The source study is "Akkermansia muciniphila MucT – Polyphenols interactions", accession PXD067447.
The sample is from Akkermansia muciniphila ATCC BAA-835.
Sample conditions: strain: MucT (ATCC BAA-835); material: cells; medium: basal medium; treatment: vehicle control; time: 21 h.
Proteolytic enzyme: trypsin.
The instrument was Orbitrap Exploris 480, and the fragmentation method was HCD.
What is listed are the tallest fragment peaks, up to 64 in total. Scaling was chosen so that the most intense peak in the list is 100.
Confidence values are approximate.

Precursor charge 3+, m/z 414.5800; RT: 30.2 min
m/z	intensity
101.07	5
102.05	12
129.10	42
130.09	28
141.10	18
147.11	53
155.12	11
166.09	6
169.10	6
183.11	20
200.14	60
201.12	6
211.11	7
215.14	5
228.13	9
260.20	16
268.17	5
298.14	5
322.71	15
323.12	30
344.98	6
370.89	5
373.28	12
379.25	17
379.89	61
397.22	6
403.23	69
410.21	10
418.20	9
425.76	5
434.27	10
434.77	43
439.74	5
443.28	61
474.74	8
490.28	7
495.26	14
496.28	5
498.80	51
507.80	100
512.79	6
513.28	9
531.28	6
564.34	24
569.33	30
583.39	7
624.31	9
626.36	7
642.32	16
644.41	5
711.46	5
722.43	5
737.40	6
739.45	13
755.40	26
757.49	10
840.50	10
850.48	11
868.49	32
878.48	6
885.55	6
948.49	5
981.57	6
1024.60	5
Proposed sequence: NLEQIRDILK (99%)
Mass error: +3.4 ppm; Cleavages seen: 8 of 9; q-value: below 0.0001; Measured neutral mass: 1240.718 Da; Stretches of unproven order: R6-D7
Peak identities: 101.07 = immonium Q, 102.05 = immonium E, 129.10 = y(1)-H2O, 130.09 = y(1)-NH3, 147.11 = y(1), 200.14 = a(2), 211.11 = b(2)-NH3, 228.13 = b(2), 260.20 = y(2), 322.71 = y(5)++, 373.28 = y(3), 379.25 = y(6)++, 434.27 = y(7)-H2O++, 434.77 = y(7)-NH3++, 443.28 = y(7)++, 498.80 = y(8)-H2O++, 507.80 = y(8)++, 564.34 = y(9)++, 644.41 = y(5), 737.40 = b(6)-NH3, 757.49 = y(6), 885.55 = y(7)